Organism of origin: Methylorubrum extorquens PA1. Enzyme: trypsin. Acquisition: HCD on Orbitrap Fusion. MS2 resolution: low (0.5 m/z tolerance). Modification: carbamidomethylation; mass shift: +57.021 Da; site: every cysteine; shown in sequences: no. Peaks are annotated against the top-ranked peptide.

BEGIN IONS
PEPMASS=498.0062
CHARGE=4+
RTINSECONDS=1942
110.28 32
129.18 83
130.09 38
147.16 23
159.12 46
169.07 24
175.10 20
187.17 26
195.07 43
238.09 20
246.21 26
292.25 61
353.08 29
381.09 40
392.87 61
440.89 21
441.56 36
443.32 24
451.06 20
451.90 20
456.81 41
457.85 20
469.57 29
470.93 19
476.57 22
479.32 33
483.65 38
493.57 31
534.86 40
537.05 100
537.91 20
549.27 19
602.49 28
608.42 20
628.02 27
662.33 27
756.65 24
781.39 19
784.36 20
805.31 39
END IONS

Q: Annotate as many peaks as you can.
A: y1 147.16, y2 246.21, y5 2+ 292.25, y8 2+ 451.06, y9 2+ 479.32, y14 2+ 756.65, y15 2+ 805.31, b2 187.17, b4 381.09, b6 549.27, b7 662.33, y1-H2O 129.18, b2-H2O 169.07, a2 159.12, a4 353.08, b9-H2O 2+ or y12 3+ 443.32, parent-H2O 4+ 493.57, immonium H 110.28

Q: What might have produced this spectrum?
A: DAGHPALKLEGDSDSHIVK
Reliability: almost certain